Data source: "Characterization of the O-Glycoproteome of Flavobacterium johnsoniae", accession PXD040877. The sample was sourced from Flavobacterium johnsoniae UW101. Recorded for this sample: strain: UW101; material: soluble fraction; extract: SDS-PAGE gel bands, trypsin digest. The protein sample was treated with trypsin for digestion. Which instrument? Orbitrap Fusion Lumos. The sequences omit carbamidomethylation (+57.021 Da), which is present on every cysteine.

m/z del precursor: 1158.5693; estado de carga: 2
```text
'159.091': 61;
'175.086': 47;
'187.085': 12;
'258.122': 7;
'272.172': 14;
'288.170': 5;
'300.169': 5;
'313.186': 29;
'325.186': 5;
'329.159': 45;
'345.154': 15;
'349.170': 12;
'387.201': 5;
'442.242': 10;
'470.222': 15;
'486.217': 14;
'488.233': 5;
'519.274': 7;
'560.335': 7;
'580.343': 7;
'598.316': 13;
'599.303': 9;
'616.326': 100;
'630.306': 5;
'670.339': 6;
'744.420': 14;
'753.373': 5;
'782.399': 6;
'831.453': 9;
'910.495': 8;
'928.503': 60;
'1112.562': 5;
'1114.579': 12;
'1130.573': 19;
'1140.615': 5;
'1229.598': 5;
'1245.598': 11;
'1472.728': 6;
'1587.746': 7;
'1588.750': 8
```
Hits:
  AAWISTVDNIDW[Oxidation]PSKPGLSDK | likely
Ions assigned: y3 (349.170); y5 (519.274); y6 (616.326); y7 (744.420); y8 (831.453); y9 (928.503); y10 (1130.573); y11 (1245.598); y13 (1472.728); y14 (1587.746); b3 (329.159); b4 (442.242); y6-18 (598.316); y6-17 (599.303); y9-18 (910.495); y10-18 (1112.562); AW internal (258.122); WI-28 internal (272.172); WI internal (300.169); PSK internal (313.186); WIS internal (387.201); PGLSD internal (470.222); PSKPGL internal (580.343); W immonium (159.091); y14 M+1 (1588.750)